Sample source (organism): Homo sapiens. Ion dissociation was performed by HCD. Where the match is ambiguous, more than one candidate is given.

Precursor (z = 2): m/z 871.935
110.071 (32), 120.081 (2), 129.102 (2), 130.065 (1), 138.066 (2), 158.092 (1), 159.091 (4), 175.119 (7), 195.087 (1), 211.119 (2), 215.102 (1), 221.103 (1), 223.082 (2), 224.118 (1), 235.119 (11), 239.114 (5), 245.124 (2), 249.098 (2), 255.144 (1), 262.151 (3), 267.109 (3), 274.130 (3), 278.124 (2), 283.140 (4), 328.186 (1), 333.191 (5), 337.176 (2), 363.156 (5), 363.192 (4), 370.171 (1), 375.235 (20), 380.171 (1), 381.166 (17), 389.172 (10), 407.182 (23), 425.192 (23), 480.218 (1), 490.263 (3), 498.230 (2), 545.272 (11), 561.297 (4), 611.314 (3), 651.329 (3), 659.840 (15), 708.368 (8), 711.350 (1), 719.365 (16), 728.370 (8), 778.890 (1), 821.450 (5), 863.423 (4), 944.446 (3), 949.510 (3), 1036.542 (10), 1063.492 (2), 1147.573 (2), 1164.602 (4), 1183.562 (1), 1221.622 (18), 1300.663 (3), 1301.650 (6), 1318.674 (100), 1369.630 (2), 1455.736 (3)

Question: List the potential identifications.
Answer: WTHPGQSQLFADLSR [very strong]

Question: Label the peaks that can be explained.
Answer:
110.071,Imm-H
120.081,Imm-F
158.092,y1-NH3
159.091,Imm-W
175.119,y1
211.119,internal TH-CO
221.103,internal TH-H2O
235.119,internal HP
239.114,internal TH
245.124,y2-NH3
262.151,y2
283.140,internal PGQ
370.171,internal PGQS
375.235,y3
389.172,b7-NH3++
407.182,b3-H2O
425.192,b3
490.263,y4
498.230,internal PGQSQ
561.297,y5
611.314,y11++
651.329,y12-NH3++
659.840,y12++
708.368,y6
719.365,y13-H2O++
728.370,y13++
778.890,y14++
821.450,y7
863.423,precursor-NH3++
949.510,y8
1036.542,y9
1147.573,y10-NH3
1164.602,y10
1221.622,y11
1300.663,y12-H2O
1301.650,y12-NH3
1318.674,y12
1455.736,y13

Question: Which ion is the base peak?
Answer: The ion observed at m/z 1318.674 is y12. It represents the last 12 residues (PGQSQLFADLSR), charge 1+.

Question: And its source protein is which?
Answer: Amine oxidase [copper-containing] 3 (AOC3, Q16853), residues 51 to 65.